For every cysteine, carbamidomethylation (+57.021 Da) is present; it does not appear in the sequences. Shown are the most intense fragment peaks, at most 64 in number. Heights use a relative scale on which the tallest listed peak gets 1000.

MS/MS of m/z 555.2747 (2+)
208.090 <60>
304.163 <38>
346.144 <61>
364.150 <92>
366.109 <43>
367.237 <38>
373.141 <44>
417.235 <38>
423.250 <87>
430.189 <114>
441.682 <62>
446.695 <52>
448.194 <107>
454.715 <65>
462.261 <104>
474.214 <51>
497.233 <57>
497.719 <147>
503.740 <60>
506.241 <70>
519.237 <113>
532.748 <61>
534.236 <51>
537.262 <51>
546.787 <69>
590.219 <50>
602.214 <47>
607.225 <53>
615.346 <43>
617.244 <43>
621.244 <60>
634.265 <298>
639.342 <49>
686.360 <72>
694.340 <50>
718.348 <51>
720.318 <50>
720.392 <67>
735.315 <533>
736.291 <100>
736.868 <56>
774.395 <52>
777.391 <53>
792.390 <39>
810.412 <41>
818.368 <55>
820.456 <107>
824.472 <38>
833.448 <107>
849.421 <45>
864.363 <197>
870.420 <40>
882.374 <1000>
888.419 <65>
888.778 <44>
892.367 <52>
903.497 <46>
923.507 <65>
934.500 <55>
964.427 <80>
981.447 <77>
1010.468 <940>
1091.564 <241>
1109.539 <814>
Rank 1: VKFTDAEGDK
P(correct): 99%
Lower-ranked matches: none in contention
Modifications: none
Calculated monoisotopic mass: 1108.5401 Da
Backbone bonds with an ion: 6 of 9
Precursor neutral mass: 1108.535 Da
What each peak is:
- y4, 448.194
- y5, 519.237
- y6, 634.265
- y7, 735.315
- y8, 882.374
- y9, 1010.468
- y4-18, 430.189
- y6-17, 617.244
- y8-18, 864.363
- y9-17^2, 497.233
- precursor, 1109.539
- int(FTD), 364.150

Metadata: enzyme=trypsin. For these measurements the instrument was timsTOF Pro.